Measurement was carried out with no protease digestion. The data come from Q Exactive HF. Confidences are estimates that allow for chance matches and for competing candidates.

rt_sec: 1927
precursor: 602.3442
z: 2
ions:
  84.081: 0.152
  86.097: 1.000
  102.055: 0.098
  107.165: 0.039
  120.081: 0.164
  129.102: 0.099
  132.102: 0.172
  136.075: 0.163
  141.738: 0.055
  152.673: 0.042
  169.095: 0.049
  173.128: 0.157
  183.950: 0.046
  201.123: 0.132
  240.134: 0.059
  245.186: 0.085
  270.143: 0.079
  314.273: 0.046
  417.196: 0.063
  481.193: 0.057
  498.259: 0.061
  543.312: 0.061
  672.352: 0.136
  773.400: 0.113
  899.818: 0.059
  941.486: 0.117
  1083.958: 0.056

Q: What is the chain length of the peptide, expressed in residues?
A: Length: 11 residues.

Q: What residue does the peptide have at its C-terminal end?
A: L/I, leucine or isoleucine.

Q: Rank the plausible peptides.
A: KEVSVETVSIL - confident

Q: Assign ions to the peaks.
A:
m/z 86.097: imm L/I
m/z 132.102: y1
m/z 173.128: internal TV-CO
m/z 84.081: imm K-NH3
m/z 672.352: b6
m/z 201.123: internal TV
m/z 941.486: b9-H2O
m/z 773.400: b7
m/z 102.055: imm E
m/z 245.186: y2
m/z 417.196: internal SVET
m/z 543.312: b5
m/z 240.134: b2-H2O

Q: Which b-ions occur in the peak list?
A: b5, b6 and b7.

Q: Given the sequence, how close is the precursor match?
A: Expected m/z 602.3452; deviation -1.6 ppm.

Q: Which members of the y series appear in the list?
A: y1 and y2.